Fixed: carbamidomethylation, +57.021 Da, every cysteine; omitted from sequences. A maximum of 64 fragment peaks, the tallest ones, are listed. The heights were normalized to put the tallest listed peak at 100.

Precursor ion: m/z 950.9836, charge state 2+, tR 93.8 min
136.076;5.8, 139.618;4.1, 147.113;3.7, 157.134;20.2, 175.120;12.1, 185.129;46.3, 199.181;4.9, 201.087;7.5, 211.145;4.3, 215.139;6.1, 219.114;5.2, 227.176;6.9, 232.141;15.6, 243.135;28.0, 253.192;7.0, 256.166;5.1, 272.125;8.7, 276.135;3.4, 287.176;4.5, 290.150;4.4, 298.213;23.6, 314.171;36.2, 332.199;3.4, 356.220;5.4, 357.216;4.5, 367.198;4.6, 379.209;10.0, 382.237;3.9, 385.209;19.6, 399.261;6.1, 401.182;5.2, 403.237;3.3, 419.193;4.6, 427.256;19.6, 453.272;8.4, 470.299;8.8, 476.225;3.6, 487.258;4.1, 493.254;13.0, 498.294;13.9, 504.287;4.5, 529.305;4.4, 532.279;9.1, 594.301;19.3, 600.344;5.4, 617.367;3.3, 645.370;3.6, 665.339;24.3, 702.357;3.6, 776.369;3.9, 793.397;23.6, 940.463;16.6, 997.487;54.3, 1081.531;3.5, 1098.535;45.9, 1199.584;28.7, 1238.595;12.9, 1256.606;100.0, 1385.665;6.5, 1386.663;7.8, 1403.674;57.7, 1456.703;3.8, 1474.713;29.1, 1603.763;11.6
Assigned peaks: 175.120 y1; 232.141 y2; 379.209 y3; 493.254 y4; 594.301 y5; 665.339 y6; 793.397 y7; 940.463 y8; 997.487 y9; 1098.535 y10; 1199.584 y11; 1256.606 y12; 1403.674 y13; 1474.713 y14; 1603.763 y15; 185.129 b2; 298.213 b3; 427.256 b4; 498.294 b5; 476.225 y4-NH3; 776.369 y7-NH3; 1238.595 y12-H2O; 1385.665 y13-H2O; 1456.703 y14-H2O; 157.134 a2; 399.261 a4; 470.299 a5; 199.181 int(LL-CO); 201.087 int(EA); 215.139 int(LE-CO); 219.114 int(AF); 227.176 int(LL); 243.135 int(LE); 276.135 int(FQ); 314.171 int(LEA); 356.220 int(LLE); 1386.663 y13-H2O+i
Peptide: ALLEAFGTTGFQATNFGR, firm, 99%
Modifications: none
Monoisotopic mass: 1899.9479 Da
Matched intensity: 83%
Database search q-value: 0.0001
Neutral mass: 1899.953 Da

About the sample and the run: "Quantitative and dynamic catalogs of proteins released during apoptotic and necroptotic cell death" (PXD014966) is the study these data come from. Species: Homo sapiens. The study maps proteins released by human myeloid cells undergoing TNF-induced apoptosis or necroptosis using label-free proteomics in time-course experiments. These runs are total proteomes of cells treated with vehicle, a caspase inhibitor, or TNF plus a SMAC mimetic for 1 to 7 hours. Recorded for this sample: time: 3 h; method: label-free. The peptides come from proteins digested with trypsin. The peptide ions were fragmented by HCD.